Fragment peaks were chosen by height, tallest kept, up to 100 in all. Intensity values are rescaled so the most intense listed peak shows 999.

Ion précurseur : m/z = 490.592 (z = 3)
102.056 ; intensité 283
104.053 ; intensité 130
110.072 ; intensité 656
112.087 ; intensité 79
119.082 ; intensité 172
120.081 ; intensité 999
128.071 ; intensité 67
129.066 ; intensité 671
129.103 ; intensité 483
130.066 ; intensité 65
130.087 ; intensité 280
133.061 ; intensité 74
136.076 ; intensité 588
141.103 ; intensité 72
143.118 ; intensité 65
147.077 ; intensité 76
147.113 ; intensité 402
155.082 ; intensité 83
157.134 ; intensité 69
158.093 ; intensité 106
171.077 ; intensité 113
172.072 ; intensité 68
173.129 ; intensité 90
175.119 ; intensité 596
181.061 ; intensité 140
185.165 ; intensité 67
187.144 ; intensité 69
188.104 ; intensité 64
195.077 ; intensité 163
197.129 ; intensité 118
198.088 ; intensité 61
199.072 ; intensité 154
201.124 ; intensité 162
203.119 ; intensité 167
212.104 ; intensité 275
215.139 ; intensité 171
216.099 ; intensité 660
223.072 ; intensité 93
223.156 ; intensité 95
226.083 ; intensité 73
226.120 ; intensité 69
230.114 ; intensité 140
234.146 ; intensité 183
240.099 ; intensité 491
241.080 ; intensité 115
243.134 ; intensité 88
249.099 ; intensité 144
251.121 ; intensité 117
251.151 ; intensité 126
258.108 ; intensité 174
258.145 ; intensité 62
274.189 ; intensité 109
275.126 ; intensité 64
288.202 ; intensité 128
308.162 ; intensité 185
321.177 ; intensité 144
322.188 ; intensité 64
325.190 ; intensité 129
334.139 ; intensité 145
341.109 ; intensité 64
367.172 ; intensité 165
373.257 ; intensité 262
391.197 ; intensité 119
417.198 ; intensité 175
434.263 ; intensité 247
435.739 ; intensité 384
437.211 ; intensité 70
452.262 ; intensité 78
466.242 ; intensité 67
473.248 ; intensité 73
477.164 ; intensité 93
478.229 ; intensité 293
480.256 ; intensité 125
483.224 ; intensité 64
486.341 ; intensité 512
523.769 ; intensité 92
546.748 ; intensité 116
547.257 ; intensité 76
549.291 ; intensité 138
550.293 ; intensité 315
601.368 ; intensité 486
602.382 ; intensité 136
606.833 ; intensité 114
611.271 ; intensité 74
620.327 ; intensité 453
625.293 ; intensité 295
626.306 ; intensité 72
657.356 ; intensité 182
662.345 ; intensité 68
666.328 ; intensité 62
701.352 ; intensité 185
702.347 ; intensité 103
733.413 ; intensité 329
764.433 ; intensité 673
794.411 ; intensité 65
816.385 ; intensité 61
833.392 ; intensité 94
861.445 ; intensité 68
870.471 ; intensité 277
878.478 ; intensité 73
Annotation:
147.113	y(1) +K
234.146	y(2) +S
321.177	y(3) +S
434.263	y(4) +L
549.291	y(5) +D
620.327	y(6) +A
733.413	y(7) +I
870.471	y(8) +H
435.739	y(8) 2+
550.293	y(10) 2+ +TQ
606.833	y(11) 2+ +I
258.108	b(2) +EQ
129.103	y(1)-H2O
130.087	y(1)-NH3
662.345	y(12)-NH3 2+
240.099	b(2)-H2O
241.080	b(2)-NH3
102.056	a(1)
230.114	a(2)
322.188	int HIA
367.172	int TQH
480.256	int ITQH
110.072	imm. H
Peptide: EQITQHIADLSSK (0.99)
Mods: none | Calculated monoisotopic mass: 1468.7522 Da | Matched intensity: 32% | Observed mass: 1468.754 Da | Residues whose order the peaks leave open: E1-Q2, T4-Q5

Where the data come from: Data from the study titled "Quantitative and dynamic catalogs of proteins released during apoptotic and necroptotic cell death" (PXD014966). The sample derives from Homo sapiens. The sample: time: 3 h; method: label-free. Peptides were generated by digestion with trypsin. Frag. method: HCD.